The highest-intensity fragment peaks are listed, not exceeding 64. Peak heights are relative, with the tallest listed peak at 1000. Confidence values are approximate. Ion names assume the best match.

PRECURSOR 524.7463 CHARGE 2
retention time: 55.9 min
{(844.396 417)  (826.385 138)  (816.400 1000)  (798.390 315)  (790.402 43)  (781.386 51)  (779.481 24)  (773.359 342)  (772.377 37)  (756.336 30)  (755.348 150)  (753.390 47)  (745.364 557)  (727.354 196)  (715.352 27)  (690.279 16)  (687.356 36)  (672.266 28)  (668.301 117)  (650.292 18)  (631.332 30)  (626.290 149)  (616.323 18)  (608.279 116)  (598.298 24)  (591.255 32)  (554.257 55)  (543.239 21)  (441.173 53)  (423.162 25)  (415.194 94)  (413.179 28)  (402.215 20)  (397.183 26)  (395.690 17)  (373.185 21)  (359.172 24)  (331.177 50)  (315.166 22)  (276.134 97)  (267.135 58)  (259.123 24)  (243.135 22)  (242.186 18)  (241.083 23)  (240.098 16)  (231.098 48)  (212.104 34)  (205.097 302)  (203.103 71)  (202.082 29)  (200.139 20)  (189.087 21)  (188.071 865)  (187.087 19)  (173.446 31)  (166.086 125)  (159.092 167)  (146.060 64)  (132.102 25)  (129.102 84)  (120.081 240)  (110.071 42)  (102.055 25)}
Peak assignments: 205.097 [y1+] | 276.134 [y2+] | 790.402 [y7+] | 415.194 [b3+] | 626.290 [b6+] | 773.359 [b7+] | 844.396 [b8+] | 187.087 [y1-H2O+] | 241.083 [b2-H2O+] | 397.183 [b3-H2O+] | 608.279 [b6-H2O+] | 755.348 [b7-H2O+] | 756.336 [b7-NH3+] | 826.385 [b8-H2O+] | 102.055 [a1+] | 231.098 [a2+] | 598.298 [a6+] | 745.364 [a7+] | 816.400 [a8+] | 212.104 [internal-PGG] | 359.172 [internal-PGGF] | 120.081 [imm. F] | 159.092 [imm. W]
Putative peptide: EERPGGFAW [0.99]
Modifications: none
Error: +0.6 ppm
Cleavages seen: 5 of 8
Observed mass: 1047.478 Da

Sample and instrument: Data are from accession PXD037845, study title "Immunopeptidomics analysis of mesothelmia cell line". The analysed material came from Homo sapiens. No enzymatic digestion preceded the measurement of these peptides. Note that the instrument was Orbitrap Fusion.